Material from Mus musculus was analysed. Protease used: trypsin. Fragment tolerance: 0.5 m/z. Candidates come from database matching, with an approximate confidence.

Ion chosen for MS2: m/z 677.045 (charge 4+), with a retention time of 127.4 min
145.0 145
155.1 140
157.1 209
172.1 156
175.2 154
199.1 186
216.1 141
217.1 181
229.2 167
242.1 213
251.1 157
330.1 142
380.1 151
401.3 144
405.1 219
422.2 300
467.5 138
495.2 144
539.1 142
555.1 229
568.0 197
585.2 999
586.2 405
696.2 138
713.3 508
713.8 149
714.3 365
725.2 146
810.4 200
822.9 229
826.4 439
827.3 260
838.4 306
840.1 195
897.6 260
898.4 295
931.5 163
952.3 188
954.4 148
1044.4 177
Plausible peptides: {"GNDDHWIIDTDYDTFALQYSC(cam)R": "99%"}
PTMs: carbamidomethylation on C21
Chemical formula: C118H165N31O41S
Calculated mass: 2704.1500 Da
Protein: Retinol-binding protein 4 (Rbp4, Q00724)
Organism: Mus musculus
Order not fixed by the main ion series: G1-N2, D3-H5, I8-T14, S20-C21
Ions assigned: y4 (585.2), y5 (713.3), y6 (826.4), y4 13C (586.2), b7 (838.4), y3 (422.2), y7 (897.6), y6 13C (827.3), y3-NH3 (405.1), y1-H2O (157.1), a7 (810.4), y8 (1044.4), b16-H2O²⁺ (931.5), b2 (172.1), y1 (175.2), b6 (725.2), b5 (539.1), b2-NH3 (155.1), y5-NH3 (696.2)